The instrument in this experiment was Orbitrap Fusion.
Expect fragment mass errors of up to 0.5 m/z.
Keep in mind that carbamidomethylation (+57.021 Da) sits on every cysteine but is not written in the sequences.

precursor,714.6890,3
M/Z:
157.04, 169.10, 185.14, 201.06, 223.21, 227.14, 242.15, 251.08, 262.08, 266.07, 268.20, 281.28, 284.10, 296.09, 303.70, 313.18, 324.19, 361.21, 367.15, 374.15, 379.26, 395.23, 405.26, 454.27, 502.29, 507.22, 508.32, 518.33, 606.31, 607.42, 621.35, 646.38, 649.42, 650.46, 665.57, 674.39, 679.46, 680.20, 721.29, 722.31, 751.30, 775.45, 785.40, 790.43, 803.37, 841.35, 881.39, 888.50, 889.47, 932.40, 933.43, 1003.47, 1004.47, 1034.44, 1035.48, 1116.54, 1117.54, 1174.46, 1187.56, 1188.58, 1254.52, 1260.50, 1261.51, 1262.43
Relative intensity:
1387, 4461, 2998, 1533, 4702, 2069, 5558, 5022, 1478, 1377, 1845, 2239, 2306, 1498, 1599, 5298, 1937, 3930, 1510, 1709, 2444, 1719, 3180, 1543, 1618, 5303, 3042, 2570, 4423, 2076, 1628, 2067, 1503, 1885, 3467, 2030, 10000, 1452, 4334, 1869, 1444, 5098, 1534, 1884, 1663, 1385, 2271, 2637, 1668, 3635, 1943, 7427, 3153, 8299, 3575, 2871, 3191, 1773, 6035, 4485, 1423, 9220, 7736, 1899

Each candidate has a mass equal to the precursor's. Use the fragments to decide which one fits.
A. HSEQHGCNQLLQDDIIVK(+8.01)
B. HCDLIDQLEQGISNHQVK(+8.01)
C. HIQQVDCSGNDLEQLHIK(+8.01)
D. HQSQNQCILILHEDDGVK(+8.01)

C (HIQQVDCSGNDLEQLHIK(+8.01)). Ion matches (b and y): 3 for A, 3 for B, 21 for C and 2 for D.

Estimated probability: 99%
Peak annotations: a2 at 223.21; b2 at 251.08; y2 at 268.20; b5 2+ at 303.70; b6 2+ or b3-H2O at 361.21; y3 at 405.26; y8 2+ at 502.29; b4 at 507.22; y4 at 518.33; b5 at 606.31; b5 M+1 at 607.42; y5 at 646.38; b6 at 721.29; b6 M+1 at 722.31; y6 at 775.45; b7 at 881.39; y7 at 888.50; y7 M+1 at 889.47; y8 at 1003.47; y8 M+1 at 1004.47; y9 at 1117.54; y10 at 1174.46; b11 at 1254.52